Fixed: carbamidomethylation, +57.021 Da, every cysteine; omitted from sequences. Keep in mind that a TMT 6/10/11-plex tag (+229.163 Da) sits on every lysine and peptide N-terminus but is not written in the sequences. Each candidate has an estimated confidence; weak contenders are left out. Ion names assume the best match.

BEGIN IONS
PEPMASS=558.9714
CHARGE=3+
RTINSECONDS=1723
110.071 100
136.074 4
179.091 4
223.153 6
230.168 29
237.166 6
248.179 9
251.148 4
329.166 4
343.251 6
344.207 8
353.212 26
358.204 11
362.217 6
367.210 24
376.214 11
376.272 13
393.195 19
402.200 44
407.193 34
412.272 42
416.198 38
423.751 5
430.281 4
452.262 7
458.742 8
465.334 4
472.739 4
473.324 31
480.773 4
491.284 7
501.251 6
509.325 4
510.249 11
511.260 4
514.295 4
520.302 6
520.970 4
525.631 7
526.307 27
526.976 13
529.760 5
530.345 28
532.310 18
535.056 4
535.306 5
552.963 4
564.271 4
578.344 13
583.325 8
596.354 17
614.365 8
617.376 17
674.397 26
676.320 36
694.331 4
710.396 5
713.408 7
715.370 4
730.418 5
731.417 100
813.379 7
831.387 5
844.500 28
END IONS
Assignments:
y1 376.272
y2 473.324
y2²⁺ 237.166
y3 530.345
y4 617.376
y5 674.397
y6 731.417
y7 844.500
y8²⁺ 491.284
y10²⁺ 583.325
b1 343.251
b2 510.249
b4 694.331
b5 831.387
b5²⁺ 416.198
b6²⁺ 472.739
b7²⁺ 501.251
b8²⁺ 529.760
y6-H2O 713.408
b2-H3PO4 412.272
b3-H3PO4 509.325
b4-H3PO4 596.354
b4-H2O 676.320
b5-H2O 813.379
b5-H3PO4²⁺ 367.210
b5-H2O²⁺ 407.193
b6-H3PO4²⁺ 423.751
b7-H3PO4²⁺ 452.262
b8-H3PO4²⁺ 480.773
b9-H2O²⁺ 564.271
precursor-H3PO4³⁺ 526.307
precursor-H2O³⁺ 552.963
int(HL-CO) 223.153
int(HL) 251.148
immonium H 110.071
whole tag 230.168
Match: LS[+79.9663]PSHLGGSGPK
Certainty: 99%
Modifications: phosphorylation on S2 | Theoretical neutral mass: 1673.8908 Da | Backbone bonds with an ion: 10 of 11 | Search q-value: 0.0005 | From protein: Trinucleotide repeat-containing gene 6B protein (tnrc6ba, A0AB32U183) | Protein positions: 1428-1439 | Taxon: Danio rerio | Observed mass: 1673.892 Da

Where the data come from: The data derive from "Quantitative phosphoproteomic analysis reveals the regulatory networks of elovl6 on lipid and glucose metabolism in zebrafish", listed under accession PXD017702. Sample origin: Danio rerio. Sample conditions: material: liver; extract: IMAC phosphopeptide enrichment; tmt mix: wild type and elovl6 knockout livers. Digest: trypsin. Data were collected with HCD fragmentation on Q Exactive Plus.